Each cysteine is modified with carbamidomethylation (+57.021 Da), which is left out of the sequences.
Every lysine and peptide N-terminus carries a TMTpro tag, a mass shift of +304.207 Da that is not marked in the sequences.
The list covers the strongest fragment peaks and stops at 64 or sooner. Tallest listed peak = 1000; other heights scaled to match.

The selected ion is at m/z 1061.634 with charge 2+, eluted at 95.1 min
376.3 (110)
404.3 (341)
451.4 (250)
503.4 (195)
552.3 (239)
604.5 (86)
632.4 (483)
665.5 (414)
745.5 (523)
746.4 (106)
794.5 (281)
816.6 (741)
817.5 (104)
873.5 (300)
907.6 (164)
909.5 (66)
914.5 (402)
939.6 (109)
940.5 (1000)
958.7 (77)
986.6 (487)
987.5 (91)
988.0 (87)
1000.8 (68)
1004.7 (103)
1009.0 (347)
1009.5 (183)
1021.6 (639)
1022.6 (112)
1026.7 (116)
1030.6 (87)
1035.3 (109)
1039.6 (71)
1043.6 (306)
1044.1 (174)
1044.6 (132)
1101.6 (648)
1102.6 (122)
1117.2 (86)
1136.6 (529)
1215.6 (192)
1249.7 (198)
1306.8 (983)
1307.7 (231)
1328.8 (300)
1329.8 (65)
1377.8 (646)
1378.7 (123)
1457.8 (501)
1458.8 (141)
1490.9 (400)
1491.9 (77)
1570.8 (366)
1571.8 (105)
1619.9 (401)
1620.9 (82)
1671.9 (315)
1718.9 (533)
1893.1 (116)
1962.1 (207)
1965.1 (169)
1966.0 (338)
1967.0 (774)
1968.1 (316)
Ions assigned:
376.3	a1+
404.3	b1+
451.4	y1+
503.4	b2+
552.3	y2+
604.5	a3+
632.4	b3+
665.5	y3+
745.5	b4+
746.4	b4+ iso1
794.5	y4+
816.6	b5+
817.5	b5+ iso1
873.5	b6+
907.6	y5+
958.7	a7+
986.6	b7+
987.5	b7+ iso1
1004.7	y6-NH3+
1021.6	y6+
1022.6	y6+ iso1
1101.6	b8+
1102.6	b8+ iso1
1136.6	y7+
1215.6	b9+
1249.7	y8+
1306.8	y9+
1307.7	y9+ iso1
1328.8	b10+
1329.8	b10+ iso1
1377.8	y10+
1378.7	y10+ iso1
1457.8	b11+
1458.8	b11+ iso1
1490.9	y11+
1491.9	y11+ iso1
1570.8	b12+
1571.8	b12+ iso1
1619.9	y12+
1620.9	y12+ iso1
1671.9	b13+
1718.9	y13+
Proposed peptide: VVELAGLDNLELTK
Probability: 99%
Molecular formula: C83[13C]14H166N18[15N]4O29
Calculated mass: 2121.2542 Da
Bonds covered: 13 of 13
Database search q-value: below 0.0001
Protein match: Ribose ABC transporter, periplasmic ribose-binding protein RbsB (KY5_6928, A0A291QKB2)
Residues: 180-193
Order taken from the database: none

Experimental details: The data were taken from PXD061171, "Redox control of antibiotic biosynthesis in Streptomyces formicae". The biological source of the sample is Streptomyces formicae. Experimental condition: material: whole-cell biomass; medium: SFM agar; time: 5 days growth. Digestion of the proteins employed trypsin. Instrument: Orbitrap Eclipse (fragmentation by CID). Expect fragment mass errors of up to 0.5 m/z.